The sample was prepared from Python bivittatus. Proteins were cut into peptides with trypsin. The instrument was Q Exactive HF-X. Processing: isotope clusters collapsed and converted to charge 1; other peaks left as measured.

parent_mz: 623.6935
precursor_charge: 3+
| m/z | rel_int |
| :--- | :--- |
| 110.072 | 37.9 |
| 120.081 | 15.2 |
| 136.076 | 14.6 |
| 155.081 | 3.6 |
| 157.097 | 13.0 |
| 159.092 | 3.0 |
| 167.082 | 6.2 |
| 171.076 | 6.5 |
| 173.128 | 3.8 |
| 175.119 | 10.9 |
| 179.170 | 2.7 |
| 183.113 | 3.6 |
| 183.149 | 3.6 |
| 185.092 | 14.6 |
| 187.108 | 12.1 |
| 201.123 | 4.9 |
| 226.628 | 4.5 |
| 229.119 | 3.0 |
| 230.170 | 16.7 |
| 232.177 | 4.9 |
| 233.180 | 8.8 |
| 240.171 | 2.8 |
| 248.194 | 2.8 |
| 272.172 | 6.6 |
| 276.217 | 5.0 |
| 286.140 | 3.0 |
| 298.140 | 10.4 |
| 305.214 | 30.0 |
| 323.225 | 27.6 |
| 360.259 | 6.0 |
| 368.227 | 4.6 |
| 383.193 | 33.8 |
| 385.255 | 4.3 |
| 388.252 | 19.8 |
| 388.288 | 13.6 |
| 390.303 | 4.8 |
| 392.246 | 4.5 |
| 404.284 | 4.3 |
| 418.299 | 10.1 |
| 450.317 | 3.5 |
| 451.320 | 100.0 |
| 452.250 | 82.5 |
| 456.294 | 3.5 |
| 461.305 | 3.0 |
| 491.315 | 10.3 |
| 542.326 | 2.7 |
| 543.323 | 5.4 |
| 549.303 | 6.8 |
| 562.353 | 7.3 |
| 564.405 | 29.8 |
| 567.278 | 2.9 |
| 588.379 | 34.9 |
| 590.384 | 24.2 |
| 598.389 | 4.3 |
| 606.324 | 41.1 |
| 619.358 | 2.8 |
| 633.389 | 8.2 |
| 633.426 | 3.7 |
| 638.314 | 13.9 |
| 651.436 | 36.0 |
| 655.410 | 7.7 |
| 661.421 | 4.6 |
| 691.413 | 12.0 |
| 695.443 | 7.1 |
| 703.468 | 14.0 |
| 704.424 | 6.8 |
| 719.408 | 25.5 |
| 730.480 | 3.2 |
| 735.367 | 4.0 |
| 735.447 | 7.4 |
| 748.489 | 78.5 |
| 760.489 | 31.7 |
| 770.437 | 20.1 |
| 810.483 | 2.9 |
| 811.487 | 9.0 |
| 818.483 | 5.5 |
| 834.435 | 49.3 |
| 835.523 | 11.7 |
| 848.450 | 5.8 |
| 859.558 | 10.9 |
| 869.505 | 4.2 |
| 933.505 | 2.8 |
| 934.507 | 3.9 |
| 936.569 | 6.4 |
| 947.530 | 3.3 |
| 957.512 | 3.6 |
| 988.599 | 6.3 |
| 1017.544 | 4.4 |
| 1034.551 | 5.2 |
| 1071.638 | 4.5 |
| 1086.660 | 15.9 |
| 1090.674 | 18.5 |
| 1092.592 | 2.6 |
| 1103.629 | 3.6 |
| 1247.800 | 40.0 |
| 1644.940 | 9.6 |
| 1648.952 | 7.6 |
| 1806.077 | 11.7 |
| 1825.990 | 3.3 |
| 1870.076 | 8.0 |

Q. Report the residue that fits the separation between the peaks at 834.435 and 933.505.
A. They sit 99.070 apart, and that matches valine (V) (residue mass 99.068).

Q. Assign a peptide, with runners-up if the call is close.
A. [TMTpro]-M[Oxidation]PGIDVTSPSLK[TMTpro] [0.99]

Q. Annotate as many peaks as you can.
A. {"451.320": "y(1)", "452.250": "b(1)", "748.489": "y(4)", "834.435": "b(5)", "606.324": "b(3)", "651.436": "y(3)", "383.193": "internal PGID", "305.214": "whole tag", "564.405": "y(2)", "719.408": "b(4)", "770.437": "b(5)-CH4SO", "691.413": "a(4)", "835.523": "y(5)", "655.410": "b(4)-CH4SO", "549.303": "b(2)", "936.569": "y(6)", "1034.551": "b(7)", "869.505": "b(6)-CH4SO", "633.426": "y(3)-H2O", "730.480": "y(4)-H2O", "286.140": "internal GID", "933.505": "b(6)", "542.326": "b(3)-CH4SO"}

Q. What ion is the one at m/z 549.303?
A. The annotation at m/z 549.303 is b(2), which stands for the first 2 residues (MP), charge 1+.

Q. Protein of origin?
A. LOW QUALITY PROTEIN: neuroblast differentiation-associated protein AHNAK-like (LOC103063636, A0A9F5N5L0), residues 3393 to 3404.

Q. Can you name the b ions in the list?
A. b1, b2, b3, b4, b5, b6 and b7.

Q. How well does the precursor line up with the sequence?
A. That is an error of +0.7 ppm, since the calculated m/z is 623.6931.